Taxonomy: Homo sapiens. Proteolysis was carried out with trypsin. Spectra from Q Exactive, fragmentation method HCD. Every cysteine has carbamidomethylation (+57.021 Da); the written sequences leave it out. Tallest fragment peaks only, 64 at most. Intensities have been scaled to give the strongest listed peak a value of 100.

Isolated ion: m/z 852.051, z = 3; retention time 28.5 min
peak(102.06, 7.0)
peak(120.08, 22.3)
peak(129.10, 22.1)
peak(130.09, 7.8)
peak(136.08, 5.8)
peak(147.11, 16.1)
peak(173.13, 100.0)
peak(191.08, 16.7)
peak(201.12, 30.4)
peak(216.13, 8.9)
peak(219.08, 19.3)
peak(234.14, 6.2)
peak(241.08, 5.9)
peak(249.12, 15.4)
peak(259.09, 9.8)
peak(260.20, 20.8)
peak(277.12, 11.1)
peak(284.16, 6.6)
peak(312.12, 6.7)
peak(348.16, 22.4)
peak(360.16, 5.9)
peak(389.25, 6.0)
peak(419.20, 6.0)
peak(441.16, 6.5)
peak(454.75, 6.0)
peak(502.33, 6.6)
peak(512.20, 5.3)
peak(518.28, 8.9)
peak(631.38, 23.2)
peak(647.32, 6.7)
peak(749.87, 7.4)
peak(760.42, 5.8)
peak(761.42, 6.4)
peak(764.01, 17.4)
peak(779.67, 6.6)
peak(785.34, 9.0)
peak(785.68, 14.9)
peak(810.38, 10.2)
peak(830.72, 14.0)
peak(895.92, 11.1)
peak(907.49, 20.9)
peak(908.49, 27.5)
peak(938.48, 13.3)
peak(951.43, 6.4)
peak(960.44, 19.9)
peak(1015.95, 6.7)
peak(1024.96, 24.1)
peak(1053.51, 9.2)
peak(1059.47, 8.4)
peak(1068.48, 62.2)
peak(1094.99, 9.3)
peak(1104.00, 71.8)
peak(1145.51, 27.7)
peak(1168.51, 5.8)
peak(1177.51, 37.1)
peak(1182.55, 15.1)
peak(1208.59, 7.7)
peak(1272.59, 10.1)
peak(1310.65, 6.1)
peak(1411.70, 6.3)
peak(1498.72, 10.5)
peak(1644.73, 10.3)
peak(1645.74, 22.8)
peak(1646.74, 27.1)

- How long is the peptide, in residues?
  Its length is 21 residues.

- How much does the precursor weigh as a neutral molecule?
  Neutral mass: 2553.131 Da; formula: (m/z − 1.00728) × 3.

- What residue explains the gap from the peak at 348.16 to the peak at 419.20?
  The spacing comes out at 71.04. That corresponds to alanine (A), residue mass 71.04.

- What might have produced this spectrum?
  1. SLM[+15.9949]ASEEEYSTKEDKYEEEIK [99%]

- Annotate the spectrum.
  y1 147.11, y2 260.20, y4 518.28, y5 647.32, y6 810.38, y7 938.48, y8 1053.51, y9 1182.55, y10 1310.65, y11 1411.70, y12 1498.72, y12++ 749.87, y14++ 895.92, y15++ 960.44, y16++ 1024.96, y17++ 1068.48, y18++ 1104.00, y19++ 1177.51, y19+++ 785.34, b2 201.12, b3 348.16, b4 419.20, y1-H2O 129.10, y1-NH3 130.09, y15-H2O++ 951.43, y16-H2O++ 1015.95, y17-H2O++ 1059.47, y18-H2O++ 1094.99, y19-CH4SO++ 1145.51, y19-H2O++ 1168.51, b3-CH4SO 284.16, a2 173.13, parent-CH4SO+++ 830.72, internal M[+15.9949]A-CO 191.08, internal M[+15.9949]A 219.08, internal EE-H2O 241.08, internal EE 259.09, imm(E) 102.06, imm(Y) 136.08, y19+++ 13C 785.68